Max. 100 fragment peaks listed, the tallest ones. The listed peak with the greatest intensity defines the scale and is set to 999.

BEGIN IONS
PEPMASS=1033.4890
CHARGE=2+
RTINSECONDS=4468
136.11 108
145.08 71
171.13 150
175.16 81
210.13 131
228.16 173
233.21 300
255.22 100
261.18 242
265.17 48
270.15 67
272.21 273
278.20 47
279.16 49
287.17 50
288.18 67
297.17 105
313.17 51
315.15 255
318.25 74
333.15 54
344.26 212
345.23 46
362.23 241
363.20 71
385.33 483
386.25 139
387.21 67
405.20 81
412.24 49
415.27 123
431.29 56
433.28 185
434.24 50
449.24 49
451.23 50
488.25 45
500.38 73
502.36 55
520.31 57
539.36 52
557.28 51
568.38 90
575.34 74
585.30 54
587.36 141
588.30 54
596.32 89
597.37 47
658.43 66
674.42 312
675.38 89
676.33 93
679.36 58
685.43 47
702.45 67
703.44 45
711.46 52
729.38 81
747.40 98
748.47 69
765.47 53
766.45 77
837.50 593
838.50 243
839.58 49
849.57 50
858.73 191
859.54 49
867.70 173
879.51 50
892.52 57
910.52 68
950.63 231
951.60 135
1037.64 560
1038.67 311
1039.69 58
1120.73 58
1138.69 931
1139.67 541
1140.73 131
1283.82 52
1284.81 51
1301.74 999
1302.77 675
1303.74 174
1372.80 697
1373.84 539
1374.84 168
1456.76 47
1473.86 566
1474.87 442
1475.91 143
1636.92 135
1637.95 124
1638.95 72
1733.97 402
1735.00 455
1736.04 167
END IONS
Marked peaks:
| m/z | ion |
|---|---|
| 175.16 | y1 |
| 272.21 | y2 |
| 385.33 | y3 |
| 500.38 | y4 |
| 587.36 | y5 |
| 674.42 | y6 |
| 837.50 | y7 |
| 950.63 | y8 |
| 1037.64 | y9 |
| 1138.69 | y10 |
| 1301.74 | y11 |
| 1372.80 | y12 |
| 1473.86 | y13 |
| 1636.92 | y14 |
| 1733.97 | y15 |
| 867.70 | y15++ |
| 145.08 | b2 |
| 333.15 | b4 |
| 765.47 | b8 |
| 255.22 | y2-NH3 |
| 1120.73 | y10-H2O |
| 1283.82 | y11-H2O |
| 1456.76 | y13-NH3 |
| 858.73 | y15-H2O++ |
| 228.16 | b3-H2O |
| 315.15 | b4-H2O |
| 412.24 | b5-H2O |
| 575.34 | b6-H2O |
| 676.33 | b7-H2O |
| 747.40 | b8-H2O |
| 910.52 | b9-H2O |
| 136.11 | imm. Y |
| 386.25 | y3 M+1 |
| 588.30 | y5 M+1 |
| 675.38 | y6 M+1 |
| 838.50 | y7 M+1 |
| 951.60 | y8 M+1 |
| 1038.67 | y9 M+1 |
| 1139.67 | y10 M+1 |
| 1302.77 | y11 M+1 |
| 1373.84 | y12 M+1 |
| 1474.87 | y13 M+1 |
| 1637.95 | y14 M+1 |
| 1735.00 | y15 M+1 |
Best candidate: GSTSPYTAYTSIYSSDLPR, 0.99
Mods: none
Formula: C91H136N22O33
Mass error: -0.3 ppm
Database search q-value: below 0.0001
Species: Toxoplasma gondii
Order not fixed by the main ion series: G1-S2, T3-S4

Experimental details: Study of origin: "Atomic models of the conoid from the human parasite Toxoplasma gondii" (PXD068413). Organism(s): Toxoplasma gondii. The sample was digested using trypsin. Recorded on Orbitrap Eclipse. Fragments were measured at unit resolution, so match them within 0.5 m/z.